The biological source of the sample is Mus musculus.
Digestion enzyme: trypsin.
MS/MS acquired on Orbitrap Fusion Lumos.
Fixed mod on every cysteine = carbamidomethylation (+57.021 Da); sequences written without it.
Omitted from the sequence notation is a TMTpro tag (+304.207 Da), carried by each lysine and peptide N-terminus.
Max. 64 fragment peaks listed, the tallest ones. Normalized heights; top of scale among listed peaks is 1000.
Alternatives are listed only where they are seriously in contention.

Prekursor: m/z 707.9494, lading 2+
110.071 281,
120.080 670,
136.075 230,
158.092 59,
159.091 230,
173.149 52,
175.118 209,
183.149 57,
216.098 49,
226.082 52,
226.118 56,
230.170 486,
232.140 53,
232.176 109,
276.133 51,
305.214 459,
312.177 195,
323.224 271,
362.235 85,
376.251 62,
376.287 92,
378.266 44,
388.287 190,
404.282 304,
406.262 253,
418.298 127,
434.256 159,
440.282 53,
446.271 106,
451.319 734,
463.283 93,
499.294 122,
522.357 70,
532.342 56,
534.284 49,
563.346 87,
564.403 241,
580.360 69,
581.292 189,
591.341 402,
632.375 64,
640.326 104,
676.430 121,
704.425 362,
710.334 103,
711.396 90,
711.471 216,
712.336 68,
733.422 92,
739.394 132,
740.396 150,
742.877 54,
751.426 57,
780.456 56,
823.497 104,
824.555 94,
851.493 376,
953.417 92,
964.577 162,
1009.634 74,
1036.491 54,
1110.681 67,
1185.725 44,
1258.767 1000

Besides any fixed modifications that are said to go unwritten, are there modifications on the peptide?
No, none to report.

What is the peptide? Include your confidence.
#1 TGQLFLK: 99%

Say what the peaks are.
y1 (451.32); imm(F) (120.08); intact tag (305.21); b3 (591.34); b5 (851.49); b4 (704.43); b1 (406.26); y2 (564.40); y3 (711.47); b6 (964.58); a4 (676.43); a5 (823.50); y4 (824.56); b2 (463.28); a3 (563.35); y6 (1009.63); a1 (378.27)

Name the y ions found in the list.
y1, y2, y3, y4 and y6.

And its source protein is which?
Pre-mRNA-processing-splicing factor 8 (Prpf8, Q99PV0), residues 1814 to 1820.